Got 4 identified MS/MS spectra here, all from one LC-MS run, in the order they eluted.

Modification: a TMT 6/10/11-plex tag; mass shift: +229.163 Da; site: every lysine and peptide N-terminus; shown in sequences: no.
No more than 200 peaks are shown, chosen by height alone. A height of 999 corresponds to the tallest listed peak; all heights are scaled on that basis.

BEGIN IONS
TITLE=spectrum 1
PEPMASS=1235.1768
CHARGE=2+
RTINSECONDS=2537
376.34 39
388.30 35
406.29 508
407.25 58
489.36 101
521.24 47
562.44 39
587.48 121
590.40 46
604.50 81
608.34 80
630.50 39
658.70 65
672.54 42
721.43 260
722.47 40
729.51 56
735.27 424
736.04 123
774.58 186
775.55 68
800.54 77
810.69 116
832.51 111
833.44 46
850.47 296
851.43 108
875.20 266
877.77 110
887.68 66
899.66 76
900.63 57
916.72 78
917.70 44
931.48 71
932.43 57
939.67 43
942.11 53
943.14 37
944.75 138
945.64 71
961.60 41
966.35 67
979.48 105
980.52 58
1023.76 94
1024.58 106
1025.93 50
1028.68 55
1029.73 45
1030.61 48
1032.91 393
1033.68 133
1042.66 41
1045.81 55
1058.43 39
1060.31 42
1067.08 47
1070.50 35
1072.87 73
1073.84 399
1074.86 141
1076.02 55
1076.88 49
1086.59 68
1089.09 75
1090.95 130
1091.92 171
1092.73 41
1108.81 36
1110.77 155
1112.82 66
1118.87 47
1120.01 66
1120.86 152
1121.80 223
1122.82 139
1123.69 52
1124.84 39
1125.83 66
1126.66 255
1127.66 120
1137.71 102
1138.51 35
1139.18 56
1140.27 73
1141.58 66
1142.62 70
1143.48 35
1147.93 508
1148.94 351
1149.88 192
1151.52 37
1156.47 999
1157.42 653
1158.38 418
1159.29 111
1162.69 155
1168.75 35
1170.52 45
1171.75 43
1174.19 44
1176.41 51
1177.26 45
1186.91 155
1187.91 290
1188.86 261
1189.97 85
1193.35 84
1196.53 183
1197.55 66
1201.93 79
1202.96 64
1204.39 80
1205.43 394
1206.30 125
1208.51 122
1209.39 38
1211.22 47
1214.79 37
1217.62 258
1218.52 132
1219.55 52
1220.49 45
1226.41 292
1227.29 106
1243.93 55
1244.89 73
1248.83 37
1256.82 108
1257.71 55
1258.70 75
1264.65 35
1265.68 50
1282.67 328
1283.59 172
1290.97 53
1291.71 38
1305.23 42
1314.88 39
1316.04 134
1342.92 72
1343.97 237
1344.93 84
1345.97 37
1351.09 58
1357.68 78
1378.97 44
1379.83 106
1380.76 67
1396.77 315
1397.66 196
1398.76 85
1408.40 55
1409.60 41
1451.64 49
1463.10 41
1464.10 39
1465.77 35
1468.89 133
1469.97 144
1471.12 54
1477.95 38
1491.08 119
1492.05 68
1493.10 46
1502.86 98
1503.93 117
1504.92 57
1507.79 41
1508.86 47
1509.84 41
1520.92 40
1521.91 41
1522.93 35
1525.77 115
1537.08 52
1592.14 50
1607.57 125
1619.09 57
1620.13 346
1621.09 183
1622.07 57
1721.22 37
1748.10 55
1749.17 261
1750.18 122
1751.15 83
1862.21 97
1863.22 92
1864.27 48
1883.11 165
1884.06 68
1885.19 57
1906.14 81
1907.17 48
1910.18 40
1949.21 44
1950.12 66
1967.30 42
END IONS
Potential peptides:
  KKENGVFEEISN[Deamidated]SSGR | 99%
PTMs: deamidation on N12
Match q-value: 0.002
Species: Mus musculus
Order taken from the database: S13-R16
Interpreted peaks: 406.29 y4, 521.24 y5, 608.34 y6, 721.43 y7, 850.47 y8, 979.48 y9, 1126.66 y10, 1282.67 y12, 1396.77 y13, 1525.77 y14, 1883.11 y15, 587.48 b1, 944.75 b2, 1073.84 b3, 1187.91 b4, 1244.89 b5, 1343.97 b6, 1491.08 b7, 1620.13 b8, 810.69 b8^2, 1749.17 b9, 875.20 b9^2, 1862.21 b10, 1949.21 b11, 1032.91 b12^2, 388.30 y4-H2O, 590.40 y6-H2O, 832.51 y8-H2O, 961.60 y9-H2O, 1264.65 y12-H2O, 1265.68 y12-NH3, 1507.79 y14-H2O, 916.72 a2, 1045.81 a3, 1316.04 a6, 1463.10 a7, 1226.41 parent-H2O^2, 407.25 y4 isotope, 722.47 y7 isotope, 851.43 y8 isotope, 945.64 b2 isotope, 980.52 y9 isotope, 1074.86 b3 isotope, 1127.66 y10 isotope, 1188.86 b4 isotope, 1283.59 y12 isotope, 1344.93 b6 isotope, 1397.66 y13 isotope, 1492.05 b7 isotope, 1621.09 b8 isotope, 1750.18 b9 isotope, 1863.22 b10 isotope, 1884.06 y15 isotope

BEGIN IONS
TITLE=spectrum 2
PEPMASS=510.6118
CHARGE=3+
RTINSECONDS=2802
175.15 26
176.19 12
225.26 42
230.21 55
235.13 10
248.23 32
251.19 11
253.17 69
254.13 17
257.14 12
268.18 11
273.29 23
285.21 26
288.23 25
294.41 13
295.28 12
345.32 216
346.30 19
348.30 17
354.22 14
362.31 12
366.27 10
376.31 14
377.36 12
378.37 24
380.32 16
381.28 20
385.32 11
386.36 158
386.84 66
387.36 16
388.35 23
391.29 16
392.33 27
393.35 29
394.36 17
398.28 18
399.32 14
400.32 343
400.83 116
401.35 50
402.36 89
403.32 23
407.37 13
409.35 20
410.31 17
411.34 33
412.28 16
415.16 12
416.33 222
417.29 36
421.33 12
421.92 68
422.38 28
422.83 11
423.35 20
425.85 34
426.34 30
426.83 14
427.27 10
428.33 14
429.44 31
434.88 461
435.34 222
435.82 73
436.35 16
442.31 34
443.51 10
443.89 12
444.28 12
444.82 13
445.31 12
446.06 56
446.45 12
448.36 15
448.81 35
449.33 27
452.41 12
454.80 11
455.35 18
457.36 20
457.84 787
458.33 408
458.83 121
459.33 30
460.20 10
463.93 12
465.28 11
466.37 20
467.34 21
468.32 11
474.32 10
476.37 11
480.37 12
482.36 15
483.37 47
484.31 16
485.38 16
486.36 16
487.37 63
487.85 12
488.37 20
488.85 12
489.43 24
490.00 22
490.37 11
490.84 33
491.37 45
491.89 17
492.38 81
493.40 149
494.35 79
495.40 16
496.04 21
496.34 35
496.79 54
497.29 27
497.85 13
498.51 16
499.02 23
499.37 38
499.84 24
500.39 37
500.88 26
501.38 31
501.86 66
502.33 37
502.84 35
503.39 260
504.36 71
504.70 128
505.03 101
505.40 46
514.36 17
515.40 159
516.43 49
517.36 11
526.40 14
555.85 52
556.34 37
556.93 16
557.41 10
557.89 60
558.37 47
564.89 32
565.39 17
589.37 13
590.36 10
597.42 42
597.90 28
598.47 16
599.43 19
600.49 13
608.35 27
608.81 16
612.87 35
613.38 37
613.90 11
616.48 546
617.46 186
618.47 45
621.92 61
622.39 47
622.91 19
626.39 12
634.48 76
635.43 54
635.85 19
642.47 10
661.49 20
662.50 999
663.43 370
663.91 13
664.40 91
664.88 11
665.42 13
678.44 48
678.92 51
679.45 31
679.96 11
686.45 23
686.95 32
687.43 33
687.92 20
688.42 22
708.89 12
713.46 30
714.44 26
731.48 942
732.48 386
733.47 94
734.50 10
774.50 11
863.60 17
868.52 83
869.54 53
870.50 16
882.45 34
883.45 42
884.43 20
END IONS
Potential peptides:
  GEVFHN[Deamidated]LTNLR | 99%
PTMs: deamidation on N6
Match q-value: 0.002
Species: Mus musculus
Order taken from the database: G1-E2
Interpreted peaks: 175.15 y1, 288.23 y2, 402.36 y3, 503.39 y4, 616.48 y5, 731.48 y6, 868.52 y7, 434.88 y7^2, 416.33 b2, 515.40 b3, 662.50 b4, 400.32 b5^2, 457.84 b6^2, 388.35 a2, 487.37 a3, 504.70 parent-H2O^3, 403.32 y3 isotope, 417.29 b2 isotope, 504.36 y4 isotope, 516.43 b3 isotope, 617.46 y5 isotope, 663.43 b4 isotope, 732.48 y6 isotope, 869.54 y7 isotope

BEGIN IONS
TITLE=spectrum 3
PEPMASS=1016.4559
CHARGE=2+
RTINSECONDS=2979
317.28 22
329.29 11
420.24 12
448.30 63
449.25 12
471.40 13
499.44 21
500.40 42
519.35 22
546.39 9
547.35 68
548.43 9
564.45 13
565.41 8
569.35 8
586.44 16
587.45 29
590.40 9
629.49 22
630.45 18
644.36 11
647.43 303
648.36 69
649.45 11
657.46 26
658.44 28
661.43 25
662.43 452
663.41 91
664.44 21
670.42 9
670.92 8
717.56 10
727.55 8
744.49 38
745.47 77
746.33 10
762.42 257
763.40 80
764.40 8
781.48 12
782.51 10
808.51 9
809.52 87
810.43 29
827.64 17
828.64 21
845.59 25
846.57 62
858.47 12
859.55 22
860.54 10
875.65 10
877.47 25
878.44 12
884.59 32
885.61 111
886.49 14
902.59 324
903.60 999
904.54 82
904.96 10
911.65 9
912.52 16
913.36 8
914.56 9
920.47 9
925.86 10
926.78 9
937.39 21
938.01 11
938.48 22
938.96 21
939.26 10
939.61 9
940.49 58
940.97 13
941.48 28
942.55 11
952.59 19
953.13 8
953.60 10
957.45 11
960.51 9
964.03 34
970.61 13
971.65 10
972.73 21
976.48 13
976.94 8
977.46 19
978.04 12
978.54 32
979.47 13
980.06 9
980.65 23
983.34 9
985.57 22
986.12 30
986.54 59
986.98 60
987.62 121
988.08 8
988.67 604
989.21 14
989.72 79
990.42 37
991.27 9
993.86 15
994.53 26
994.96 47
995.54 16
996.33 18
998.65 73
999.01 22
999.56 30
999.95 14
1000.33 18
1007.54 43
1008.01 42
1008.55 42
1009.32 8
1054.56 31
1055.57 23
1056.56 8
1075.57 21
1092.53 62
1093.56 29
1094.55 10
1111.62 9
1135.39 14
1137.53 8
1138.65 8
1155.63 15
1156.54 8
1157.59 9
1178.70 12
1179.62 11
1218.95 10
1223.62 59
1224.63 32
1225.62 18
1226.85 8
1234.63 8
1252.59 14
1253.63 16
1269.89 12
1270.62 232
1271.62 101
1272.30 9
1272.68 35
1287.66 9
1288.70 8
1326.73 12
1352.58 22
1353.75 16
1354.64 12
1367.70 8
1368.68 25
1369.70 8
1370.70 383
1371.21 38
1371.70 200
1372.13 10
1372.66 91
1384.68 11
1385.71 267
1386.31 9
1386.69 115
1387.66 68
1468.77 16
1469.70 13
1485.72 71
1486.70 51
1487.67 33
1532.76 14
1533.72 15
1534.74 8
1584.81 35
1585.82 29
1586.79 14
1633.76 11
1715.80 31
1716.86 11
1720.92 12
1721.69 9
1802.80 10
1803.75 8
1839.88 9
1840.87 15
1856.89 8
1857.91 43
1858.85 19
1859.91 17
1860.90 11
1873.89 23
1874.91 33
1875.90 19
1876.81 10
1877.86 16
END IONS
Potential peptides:
  SMVDFMNTDN[Deamidated]FTSHR | 99%
PTMs: deamidation on N10
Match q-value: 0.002
Species: Mus musculus
Order taken from the database: T12-H14
Interpreted peaks: 500.40 y4, 647.43 y5, 762.42 y6, 877.47 y7, 978.54 y8, 1092.53 y9, 1223.62 y10, 1370.70 y11, 1485.72 y12, 1584.81 y13, 1715.80 y14, 317.28 b1, 448.30 b2, 547.35 b3, 662.43 b4, 809.52 b5, 940.49 b6, 1054.56 b7, 1270.62 b9, 1385.71 b10, 1857.91 b14, 629.49 y5-H2O, 744.49 y6-H2O, 745.47 y6-NH3, 859.55 y7-H2O, 1075.57 y9-NH3, 1352.58 y11-H2O, 1368.68 b10-NH3, 519.35 a3, 1007.54 parent-H2O^2, 449.25 b2 isotope, 548.43 b3 isotope, 648.36 y5 isotope, 663.41 b4 isotope, 746.33 y6-NH3 isotope, 763.40 y6 isotope, 810.43 b5 isotope, 860.54 y7-H2O isotope, 878.44 y7 isotope, 979.47 y8 isotope, 1055.57 b7 isotope, 1093.56 y9 isotope, 1224.63 y10 isotope, 1271.62 b9 isotope, 1353.75 y11-H2O isotope, 1369.70 b10-NH3 isotope, 1486.70 y12 isotope, 1585.82 y13 isotope, 1716.86 y14 isotope, 1858.85 b14 isotope

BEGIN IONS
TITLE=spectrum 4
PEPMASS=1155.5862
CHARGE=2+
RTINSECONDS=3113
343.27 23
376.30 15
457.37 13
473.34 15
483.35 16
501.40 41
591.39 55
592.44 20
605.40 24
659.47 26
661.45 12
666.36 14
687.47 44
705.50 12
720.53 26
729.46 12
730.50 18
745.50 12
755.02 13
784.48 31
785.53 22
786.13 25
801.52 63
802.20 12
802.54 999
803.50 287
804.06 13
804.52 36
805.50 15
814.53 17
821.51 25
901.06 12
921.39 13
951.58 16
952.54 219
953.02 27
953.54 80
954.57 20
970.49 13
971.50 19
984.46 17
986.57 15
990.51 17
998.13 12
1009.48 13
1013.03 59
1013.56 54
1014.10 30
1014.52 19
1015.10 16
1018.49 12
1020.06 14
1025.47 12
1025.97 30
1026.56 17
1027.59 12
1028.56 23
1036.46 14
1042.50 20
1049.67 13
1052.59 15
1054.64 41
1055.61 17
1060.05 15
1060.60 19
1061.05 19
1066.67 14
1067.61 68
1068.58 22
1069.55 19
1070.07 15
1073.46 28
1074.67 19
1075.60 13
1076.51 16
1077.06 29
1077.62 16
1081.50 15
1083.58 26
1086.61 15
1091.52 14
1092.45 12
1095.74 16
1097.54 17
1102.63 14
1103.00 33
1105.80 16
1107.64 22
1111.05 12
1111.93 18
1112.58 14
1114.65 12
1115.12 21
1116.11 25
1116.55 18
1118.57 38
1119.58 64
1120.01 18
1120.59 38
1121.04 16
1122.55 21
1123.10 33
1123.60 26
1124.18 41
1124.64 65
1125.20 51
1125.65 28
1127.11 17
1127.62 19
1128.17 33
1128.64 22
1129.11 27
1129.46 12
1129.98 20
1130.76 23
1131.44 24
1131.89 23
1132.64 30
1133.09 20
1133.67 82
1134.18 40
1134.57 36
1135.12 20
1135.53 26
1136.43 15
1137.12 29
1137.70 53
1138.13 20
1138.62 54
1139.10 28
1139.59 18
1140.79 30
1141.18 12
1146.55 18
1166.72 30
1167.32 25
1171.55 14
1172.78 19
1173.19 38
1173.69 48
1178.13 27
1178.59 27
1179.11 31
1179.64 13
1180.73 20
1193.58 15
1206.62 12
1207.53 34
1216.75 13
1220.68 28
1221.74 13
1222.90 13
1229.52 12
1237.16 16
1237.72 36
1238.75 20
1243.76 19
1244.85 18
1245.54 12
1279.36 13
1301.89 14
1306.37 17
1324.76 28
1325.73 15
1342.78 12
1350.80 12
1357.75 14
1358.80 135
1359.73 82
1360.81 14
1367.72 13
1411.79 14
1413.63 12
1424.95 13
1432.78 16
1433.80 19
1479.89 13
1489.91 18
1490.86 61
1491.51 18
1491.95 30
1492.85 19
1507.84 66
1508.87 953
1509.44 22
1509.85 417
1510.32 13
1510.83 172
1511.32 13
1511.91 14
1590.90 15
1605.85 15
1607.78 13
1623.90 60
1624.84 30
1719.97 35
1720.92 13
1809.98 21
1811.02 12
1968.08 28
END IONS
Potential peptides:
  IGTWDPSSGLN[Deamidated]MTESQK | 99%
PTMs: deamidation on N11
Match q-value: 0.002
Species: Mus musculus
Order taken from the database: G2-T3, P6-S7, S15-K17
Interpreted peaks: 591.39 y3, 720.53 y4, 821.51 y5, 952.54 y6, 1067.61 y7, 1180.73 y8, 1237.72 y9, 1324.76 y10, 1508.87 y12, 1623.90 y13, 1809.98 y14, 1968.08 y16, 343.27 b1, 501.40 b3, 687.47 b4, 802.54 b5, 1130.76 b9, 1358.80 b11, 1719.97 b14, 1220.68 y9-NH3, 1490.86 y12-H2O, 784.48 b5-H2O, 659.47 a4, 592.44 y3 isotope, 1068.58 y7 isotope, 1221.74 y9-NH3 isotope, 1238.75 y9 isotope, 1325.73 y10 isotope, 1359.73 b11 isotope, 1624.84 y13 isotope, 1720.92 b14 isotope, 1811.02 y14 isotope

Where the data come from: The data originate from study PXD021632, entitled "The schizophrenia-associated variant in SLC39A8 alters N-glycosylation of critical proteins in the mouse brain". The specimen is from Mus musculus. The study asks whether the schizophrenia-associated A391T variant of the manganese transporter SLC39A8 changes protein N-glycosylation in the brain, using homozygous knock-in mice compared with wild type. Cortex N-glycopeptides from several mice were enriched, TMT-labelled, pooled and fractionated by high-pH reversed phase. These runs are fractions of one multiplexed pool. Cortex lysed in SDS, S-trap tryptic digestion, N-glycopeptide enrichment by HILIC and multi-lectin (ConA, WGA, RCA120), PNGase F deglycosylation, TMT 10-plex labelling, high-pH fractionation into 15 fractions, Orbitrap Fusion Lumos LC-MS/MS. Experimental condition: material: cerebral cortex; time: adult; extract: N-glycopeptides (HILIC and multi-lectin enrichment, PNGase F deglycosylated); fraction: 9. The sample was digested using trypsin. Instrument: Orbitrap Fusion Lumos (fragmentation by CID). The fragment scans are low resolution (about ±0.5 m/z).